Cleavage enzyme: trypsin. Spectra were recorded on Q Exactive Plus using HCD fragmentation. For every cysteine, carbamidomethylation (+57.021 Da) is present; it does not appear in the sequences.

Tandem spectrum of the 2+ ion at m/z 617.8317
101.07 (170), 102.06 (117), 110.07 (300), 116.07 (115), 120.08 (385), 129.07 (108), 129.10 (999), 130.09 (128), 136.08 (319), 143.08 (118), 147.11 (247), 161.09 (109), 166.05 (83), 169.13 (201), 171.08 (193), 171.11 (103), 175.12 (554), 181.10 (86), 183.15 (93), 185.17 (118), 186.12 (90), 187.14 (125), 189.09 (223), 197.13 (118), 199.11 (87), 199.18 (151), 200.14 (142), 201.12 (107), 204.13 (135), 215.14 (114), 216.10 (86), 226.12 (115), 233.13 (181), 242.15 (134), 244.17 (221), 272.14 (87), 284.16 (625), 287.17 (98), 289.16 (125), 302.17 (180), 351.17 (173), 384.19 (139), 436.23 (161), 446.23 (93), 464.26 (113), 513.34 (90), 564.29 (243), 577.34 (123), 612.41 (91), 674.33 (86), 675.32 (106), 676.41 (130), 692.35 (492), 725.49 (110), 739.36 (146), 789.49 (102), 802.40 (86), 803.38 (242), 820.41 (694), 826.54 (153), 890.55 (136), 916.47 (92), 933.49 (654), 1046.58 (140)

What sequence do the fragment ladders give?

Precursor: m/z 617.8317; charge: 2+; neutral mass: 1233.649 Da.

The y series is read from the C-terminus and starts from water plus a proton (19.018):
y1 175.12: +156.10 = R
y2 289.16: +114.04 = N
y3 436.23: +147.07 = F
y4 564.29: +128.06 = Q
y5 692.35: +128.06 = Q
y6 820.41: +128.06 = Q
y7 933.49: +113.08 = L/I
y8 1046.58: +113.09 = L/I
Final y -> MH+: 188.08 = a mass that would fit G + M, or S + T

For the b series, read from the N-terminus and start from a proton (1.007):
b2 189.09: +188.08 = a mass that would fit S + T
b3 302.17: +113.08 = L/I

These steps get as far as [gap 188.08]LLQQQFNR, leaving the gaps open. L = Leu or Ile.

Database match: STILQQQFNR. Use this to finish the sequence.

188.08: ST, 188.080 by calculation
The peptide's calculated mass is 1233.647 Da.

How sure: 99%
Peak assignments:
820.41 y6
933.49 y7
284.16 b3-H2O
175.12 y1
692.35 y5
120.08 imm. F
564.29 y4
803.38 y6-NH3
189.09 b2
171.08 b2-H2O
302.17 b3
101.07 imm. Q
436.23 y3
1046.58 y8
242.15 int. LQ
289.16 y2
187.14 int. TI-CO
197.13 int. TI-H2O
215.14 int. TI
161.09 a2
675.32 y5-NH3
916.47 y7-NH3
272.14 y2-NH3